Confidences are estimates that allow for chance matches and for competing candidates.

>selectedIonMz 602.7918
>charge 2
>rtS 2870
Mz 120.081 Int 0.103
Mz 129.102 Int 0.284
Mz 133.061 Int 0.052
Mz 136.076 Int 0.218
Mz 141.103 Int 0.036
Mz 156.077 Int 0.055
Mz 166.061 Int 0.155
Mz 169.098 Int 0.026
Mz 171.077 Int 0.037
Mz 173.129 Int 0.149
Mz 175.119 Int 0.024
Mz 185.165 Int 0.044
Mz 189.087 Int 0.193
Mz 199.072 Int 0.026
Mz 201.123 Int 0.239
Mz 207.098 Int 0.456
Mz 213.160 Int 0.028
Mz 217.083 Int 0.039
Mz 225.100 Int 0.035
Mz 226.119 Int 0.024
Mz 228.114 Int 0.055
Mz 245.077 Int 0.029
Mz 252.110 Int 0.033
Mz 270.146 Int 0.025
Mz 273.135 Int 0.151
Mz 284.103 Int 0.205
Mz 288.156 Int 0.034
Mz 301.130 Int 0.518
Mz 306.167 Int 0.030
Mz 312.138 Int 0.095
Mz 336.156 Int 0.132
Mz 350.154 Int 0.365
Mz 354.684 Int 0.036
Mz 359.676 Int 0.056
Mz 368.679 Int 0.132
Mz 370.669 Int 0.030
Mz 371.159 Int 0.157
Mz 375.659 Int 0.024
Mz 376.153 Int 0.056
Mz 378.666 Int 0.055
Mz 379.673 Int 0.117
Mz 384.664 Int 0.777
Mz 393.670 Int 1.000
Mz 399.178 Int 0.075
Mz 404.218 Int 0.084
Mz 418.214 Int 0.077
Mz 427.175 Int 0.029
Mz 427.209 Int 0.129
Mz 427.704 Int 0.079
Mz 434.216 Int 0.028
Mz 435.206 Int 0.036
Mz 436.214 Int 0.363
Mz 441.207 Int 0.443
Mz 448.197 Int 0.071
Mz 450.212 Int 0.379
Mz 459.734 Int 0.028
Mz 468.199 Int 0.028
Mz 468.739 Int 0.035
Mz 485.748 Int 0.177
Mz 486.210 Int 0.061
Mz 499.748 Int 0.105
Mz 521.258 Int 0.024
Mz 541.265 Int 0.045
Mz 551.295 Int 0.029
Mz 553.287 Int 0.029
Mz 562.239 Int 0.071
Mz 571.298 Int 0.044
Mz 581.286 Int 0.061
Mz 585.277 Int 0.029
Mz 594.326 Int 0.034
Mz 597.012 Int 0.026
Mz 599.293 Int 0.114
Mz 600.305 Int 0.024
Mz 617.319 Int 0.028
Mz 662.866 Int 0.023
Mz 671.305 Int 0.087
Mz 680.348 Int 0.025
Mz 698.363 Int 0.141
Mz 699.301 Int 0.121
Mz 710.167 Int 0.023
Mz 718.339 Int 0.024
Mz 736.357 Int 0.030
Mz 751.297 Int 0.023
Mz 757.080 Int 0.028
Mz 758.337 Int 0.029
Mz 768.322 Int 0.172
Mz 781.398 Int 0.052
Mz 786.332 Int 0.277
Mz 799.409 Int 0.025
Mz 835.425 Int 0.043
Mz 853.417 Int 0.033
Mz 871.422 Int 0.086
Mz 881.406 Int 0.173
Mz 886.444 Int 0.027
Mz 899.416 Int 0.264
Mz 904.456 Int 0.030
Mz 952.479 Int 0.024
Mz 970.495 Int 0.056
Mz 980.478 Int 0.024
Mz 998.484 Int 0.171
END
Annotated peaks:
207.098	y(2)
306.167	y(3)
904.456	y(8)
521.258	y(9)^2
301.130	b(2)
448.197	b(3)
562.239	b(4)
699.301	b(5)
350.154	b(5)^2
786.332	b(6)
393.670	b(6)^2
899.416	b(7)
450.212	b(7)^2
998.484	b(8)
499.748	b(8)^2
189.087	y(2)-18
288.156	y(3)-18
886.444	y(8)-18
768.322	b(6)-18
384.664	b(6)-18^2
881.406	b(7)-18
441.207	b(7)-18^2
980.478	b(8)-18
541.265	b(9)-18^2
273.135	a(2)
671.305	a(5)
758.337	a(6)
871.422	a(7)
970.495	a(8)
173.129	internal SL-28
185.165	internal LV-28
201.123	internal SL
213.160	internal LV
225.100	internal HS
252.110	internal NH
399.178	internal HFN
486.210	internal FNHS
120.081	F immonium
136.076	Y immonium
Candidate: YHFNHSLVTS
Confidence: almost certain, 99%
Mass error: +1.5 ppm; Explained intensity: 64%; Cleavages seen: 8 of 9; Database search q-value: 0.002; Precursor neutral mass: 1203.569 Da

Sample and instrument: Protease for the digest: Asp-N. These are HCD spectra acquired on Orbitrap Exploris 480.